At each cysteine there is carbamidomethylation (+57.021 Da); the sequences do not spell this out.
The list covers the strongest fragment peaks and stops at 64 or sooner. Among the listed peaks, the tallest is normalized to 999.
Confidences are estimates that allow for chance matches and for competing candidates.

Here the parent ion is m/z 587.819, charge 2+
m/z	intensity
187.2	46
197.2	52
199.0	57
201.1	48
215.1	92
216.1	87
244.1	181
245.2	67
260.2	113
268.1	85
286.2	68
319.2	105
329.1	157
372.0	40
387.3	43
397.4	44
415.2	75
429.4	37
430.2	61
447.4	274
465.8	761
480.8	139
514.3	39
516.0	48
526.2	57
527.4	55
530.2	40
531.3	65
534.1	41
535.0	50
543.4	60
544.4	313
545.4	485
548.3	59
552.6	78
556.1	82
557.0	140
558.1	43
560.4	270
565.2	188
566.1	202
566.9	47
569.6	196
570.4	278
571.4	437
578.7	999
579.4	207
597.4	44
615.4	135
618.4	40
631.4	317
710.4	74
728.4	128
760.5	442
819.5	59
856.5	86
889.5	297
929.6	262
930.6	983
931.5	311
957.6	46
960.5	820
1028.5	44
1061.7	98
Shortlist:
  LTAEEAIQTAK (0.99)
Modified residues: none
Monoisotopic mass: 1173.6241 Da
Explained intensity: 48%
Backbone bonds with an ion: 10 of 10
From protein: Inosose isomerase (iolI, P42419)
Protein positions: 255-265
Organism: Bacillus subtilis
Residues the ladder does not order: none
Annotation:
187.2	46	a_2
197.2	52	b_2-H2O
199.0	57	none
201.1	48	y_2-NH3
215.1	92	b_2
216.1	87	none
244.1	181	none
245.2	67	none
260.2	113	none
268.1	85	b_3-H2O
286.2	68	b_3
319.2	105	y_3
329.1	157	none
372.0	40	none
387.3	43	a_4
397.4	44	b_4-H2O
415.2	75	b_4
429.4	37	y_4-H2O
430.2	61	y_4-NH3
447.4	274	y_4
465.8	761	none
480.8	139	y_9 2+
514.3	39	none
516.0	48	none
526.2	57	b_5-H2O
527.4	55	none
530.2	40	none
531.3	65	y_10 2+
534.1	41	none
535.0	50	none
543.4	60	y_5-NH3
544.4	313	b_5
545.4	485	none
548.3	59	none
552.6	78	none
556.1	82	none
557.0	140	none
558.1	43	none
560.4	270	y_5
565.2	188	none
566.1	202	none
566.9	47	none
569.6	196	none
570.4	278	none
571.4	437	none
578.7	999	prec-H2O 2+
579.4	207	none
597.4	44	b_6-H2O
615.4	135	b_6
618.4	40	none
631.4	317	y_6
710.4	74	b_7-H2O
728.4	128	b_7
760.5	442	y_7
819.5	59	none
856.5	86	b_8
889.5	297	y_8
929.6	262	none
930.6	983	none
931.5	311	none
957.6	46	b_9
960.5	820	y_9
1028.5	44	b_10
1061.7	98	y_10

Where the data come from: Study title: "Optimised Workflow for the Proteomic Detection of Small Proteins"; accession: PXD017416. The sample was obtained from Bacillus subtilis subsp. subtilis str. 168. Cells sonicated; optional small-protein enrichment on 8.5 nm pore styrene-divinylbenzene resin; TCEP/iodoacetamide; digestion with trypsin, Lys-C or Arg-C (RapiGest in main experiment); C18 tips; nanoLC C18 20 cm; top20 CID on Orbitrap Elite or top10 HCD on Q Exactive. Enzymatic digestion was performed using trypsin. The spectra were recorded with CID fragmentation. The fragment scans are low resolution (about ±0.5 m/z).